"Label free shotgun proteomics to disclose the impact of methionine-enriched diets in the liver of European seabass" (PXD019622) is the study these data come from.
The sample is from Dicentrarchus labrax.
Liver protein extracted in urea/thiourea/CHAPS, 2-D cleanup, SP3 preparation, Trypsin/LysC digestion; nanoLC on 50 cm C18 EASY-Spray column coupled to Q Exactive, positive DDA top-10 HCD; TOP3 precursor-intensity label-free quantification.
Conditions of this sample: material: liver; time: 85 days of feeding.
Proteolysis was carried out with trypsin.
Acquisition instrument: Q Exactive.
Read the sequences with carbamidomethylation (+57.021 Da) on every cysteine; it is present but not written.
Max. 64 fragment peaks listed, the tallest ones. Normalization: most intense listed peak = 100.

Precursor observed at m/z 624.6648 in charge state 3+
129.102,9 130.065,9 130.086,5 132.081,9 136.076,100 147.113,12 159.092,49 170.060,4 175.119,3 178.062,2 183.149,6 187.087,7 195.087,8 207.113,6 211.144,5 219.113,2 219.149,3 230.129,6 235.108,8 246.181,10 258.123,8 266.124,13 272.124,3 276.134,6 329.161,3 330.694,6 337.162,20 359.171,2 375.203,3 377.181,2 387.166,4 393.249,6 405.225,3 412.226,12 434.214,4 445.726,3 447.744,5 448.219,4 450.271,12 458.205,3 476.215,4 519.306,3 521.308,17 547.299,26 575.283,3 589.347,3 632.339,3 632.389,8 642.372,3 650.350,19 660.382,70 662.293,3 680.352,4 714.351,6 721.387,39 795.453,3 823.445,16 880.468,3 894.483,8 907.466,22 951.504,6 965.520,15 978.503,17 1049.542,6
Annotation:
  147.113 y1
  246.181 y2
  393.249 y3
  450.271 y4
  521.308 y5
  650.350 y6
  721.387 y7
  907.466 y8
  978.503 y9
  1049.542 y10
  195.087 b2
  266.124 b3
  337.162 b4
  434.214 b5
  547.299 b6
  660.382 b7
  330.694 b7^2
  823.445 b8
  412.226 b8^2
  894.483 b9
  447.744 b9^2
  965.520 b10
  129.102 y1-18
  130.086 y1-17
  632.339 y6-18
  445.726 y8-17^2
  642.372 b7-18
  519.306 a6
  632.389 a7
  795.453 a8
  183.149 internal PI-28
  207.113 internal YA-28
  211.144 internal PI
  230.129 internal AW-28
  235.108 internal YA
  258.123 internal AW
  272.124 internal AEA
  276.134 internal AGF
  329.161 internal AAW
  375.203 internal AGFV
  387.166 internal WAE
  458.205 internal AWAE
  136.076 immonium Y
  159.092 immonium W
Matches:
#1 GHAAPILYAAWAEAGFVK [0.99]
Modifications: none | Formula: C90H130N22O22 | Theoretical neutral mass: 1870.9730 Da | Error: -0.2 ppm | Matched intensity: 88% | Taxon: Dicentrarchus labrax | Order not shown by the fragments: G1-H2